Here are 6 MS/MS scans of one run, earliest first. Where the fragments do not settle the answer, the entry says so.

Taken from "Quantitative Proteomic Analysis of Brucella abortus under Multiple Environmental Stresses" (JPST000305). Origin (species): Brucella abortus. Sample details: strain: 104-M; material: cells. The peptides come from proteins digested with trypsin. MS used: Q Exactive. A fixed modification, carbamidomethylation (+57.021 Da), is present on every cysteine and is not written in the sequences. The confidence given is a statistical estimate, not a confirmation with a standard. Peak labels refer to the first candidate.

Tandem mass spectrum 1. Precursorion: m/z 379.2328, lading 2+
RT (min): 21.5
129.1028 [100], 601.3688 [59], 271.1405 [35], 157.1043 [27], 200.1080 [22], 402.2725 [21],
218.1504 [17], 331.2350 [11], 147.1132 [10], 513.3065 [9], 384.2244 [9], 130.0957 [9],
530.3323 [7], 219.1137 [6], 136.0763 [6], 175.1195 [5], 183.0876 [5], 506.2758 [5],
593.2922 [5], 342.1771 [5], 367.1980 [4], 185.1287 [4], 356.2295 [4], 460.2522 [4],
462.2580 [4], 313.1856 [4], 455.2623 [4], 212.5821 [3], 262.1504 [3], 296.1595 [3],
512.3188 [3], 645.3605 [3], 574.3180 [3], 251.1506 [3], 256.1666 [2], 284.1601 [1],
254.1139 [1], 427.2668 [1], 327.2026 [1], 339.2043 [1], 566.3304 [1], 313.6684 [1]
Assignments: 147.11 (y1), 218.15 (y2), 331.24 (y3), 402.27 (y4), 530.33 (y5), 601.37 (y6), 513.31 (y5-NH3), 129.10 (a2), 185.13 (AL internal), 256.17 (ALA internal), 271.14 (AQA internal), 313.19 (QAL internal), 384.22 (AQAL internal)
Peptide call: GVAQALAK (prob. 0.99)
Matched intensity: 67%
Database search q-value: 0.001
Organism: Brucella abortus
Neutral mass: 756.451 Da
Residues the ladder does not order: G1-V2

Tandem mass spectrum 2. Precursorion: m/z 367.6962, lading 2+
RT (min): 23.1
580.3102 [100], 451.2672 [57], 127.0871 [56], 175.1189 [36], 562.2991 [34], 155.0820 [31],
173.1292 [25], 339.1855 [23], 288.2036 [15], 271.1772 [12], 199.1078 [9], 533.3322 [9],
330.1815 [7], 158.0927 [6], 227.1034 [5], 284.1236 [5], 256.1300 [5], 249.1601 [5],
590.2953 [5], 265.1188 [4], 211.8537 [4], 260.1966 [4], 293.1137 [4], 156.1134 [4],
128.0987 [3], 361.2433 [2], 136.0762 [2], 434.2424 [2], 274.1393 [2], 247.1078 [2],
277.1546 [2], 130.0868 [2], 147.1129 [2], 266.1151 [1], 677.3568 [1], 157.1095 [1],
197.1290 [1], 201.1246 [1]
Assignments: no ion series assigned
Peptide call: unknown
Neutral mass: 733.378 Da

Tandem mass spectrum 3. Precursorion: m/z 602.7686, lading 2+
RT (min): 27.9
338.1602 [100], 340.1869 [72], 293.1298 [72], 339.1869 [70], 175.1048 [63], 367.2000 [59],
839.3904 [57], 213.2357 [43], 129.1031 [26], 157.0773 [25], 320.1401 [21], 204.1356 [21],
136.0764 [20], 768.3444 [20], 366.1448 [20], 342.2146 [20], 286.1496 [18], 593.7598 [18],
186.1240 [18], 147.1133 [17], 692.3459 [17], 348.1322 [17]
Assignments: 147.11 (y1), 204.14 (y2), 839.39 (y7), 366.14 (b3), 129.10 (y1-H2O), 186.12 (y2-H2O), 348.13 (b3-H2O), 593.76 (precursor-H2O++), 136.08 (Imm-Y)
Peptide call: YMADNYKDGK (prob. 0.40)
Neutral mass: 1203.523 Da

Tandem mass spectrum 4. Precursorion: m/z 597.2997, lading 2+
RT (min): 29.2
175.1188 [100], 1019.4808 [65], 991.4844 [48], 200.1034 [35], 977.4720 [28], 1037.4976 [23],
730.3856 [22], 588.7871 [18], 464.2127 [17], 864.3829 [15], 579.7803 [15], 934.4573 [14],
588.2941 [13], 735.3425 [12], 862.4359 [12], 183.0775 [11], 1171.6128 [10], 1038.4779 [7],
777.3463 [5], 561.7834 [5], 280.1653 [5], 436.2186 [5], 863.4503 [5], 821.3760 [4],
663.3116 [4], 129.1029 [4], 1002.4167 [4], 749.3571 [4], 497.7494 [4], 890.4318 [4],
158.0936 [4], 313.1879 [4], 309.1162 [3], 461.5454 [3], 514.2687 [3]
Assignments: no ion series assigned
Peptide call: unassigned
Neutral mass: 1192.585 Da

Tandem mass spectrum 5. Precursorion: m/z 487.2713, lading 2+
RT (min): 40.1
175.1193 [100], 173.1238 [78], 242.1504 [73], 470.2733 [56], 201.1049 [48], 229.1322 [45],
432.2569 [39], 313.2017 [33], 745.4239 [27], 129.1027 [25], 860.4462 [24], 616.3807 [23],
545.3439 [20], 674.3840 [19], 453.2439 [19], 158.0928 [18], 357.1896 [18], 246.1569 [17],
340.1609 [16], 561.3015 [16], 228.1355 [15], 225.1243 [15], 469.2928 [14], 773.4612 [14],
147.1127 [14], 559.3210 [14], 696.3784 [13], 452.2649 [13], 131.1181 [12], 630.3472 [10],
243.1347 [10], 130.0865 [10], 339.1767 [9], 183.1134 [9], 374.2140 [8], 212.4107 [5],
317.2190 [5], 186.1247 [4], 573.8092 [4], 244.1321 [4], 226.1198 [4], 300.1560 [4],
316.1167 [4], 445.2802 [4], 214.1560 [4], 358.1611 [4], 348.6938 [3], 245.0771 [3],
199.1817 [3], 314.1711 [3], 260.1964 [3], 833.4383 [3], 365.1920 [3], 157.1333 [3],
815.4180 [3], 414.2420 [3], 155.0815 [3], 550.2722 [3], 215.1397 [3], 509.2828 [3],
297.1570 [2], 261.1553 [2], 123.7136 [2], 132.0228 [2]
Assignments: 175.12 (y1), 432.26 (y4), 545.34 (y5), 616.38 (y6), 745.42 (y7), 860.45 (y8), 358.16 (b3), 158.09 (y1-NH3), 414.24 (y4-H2O), 242.15 (ALG internal), 314.17 (EAL internal), 316.12 (DEA internal)
Peptide call: LDEALGSLR (prob. 0.95)
Matched intensity: 34%
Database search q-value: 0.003
Organism: Brucella abortus
Neutral mass: 972.528 Da
Residues the ladder does not order: G6-L8
Probably mixed in: SLIEALHHGGLANK (3+, m/z 487.27): 147.11 (y1), 261.16 (y2), 445.28 (y4), 559.32 (y6), 696.38 (y7), 833.44 (y8)

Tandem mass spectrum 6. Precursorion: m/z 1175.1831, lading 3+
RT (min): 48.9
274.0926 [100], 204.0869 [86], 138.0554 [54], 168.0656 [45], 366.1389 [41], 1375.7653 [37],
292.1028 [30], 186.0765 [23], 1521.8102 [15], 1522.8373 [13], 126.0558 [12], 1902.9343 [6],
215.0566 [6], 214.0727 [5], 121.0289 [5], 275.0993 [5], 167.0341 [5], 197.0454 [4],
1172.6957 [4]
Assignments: no ion series assigned
Peptide call: unassigned
Neutral mass: 3522.527 Da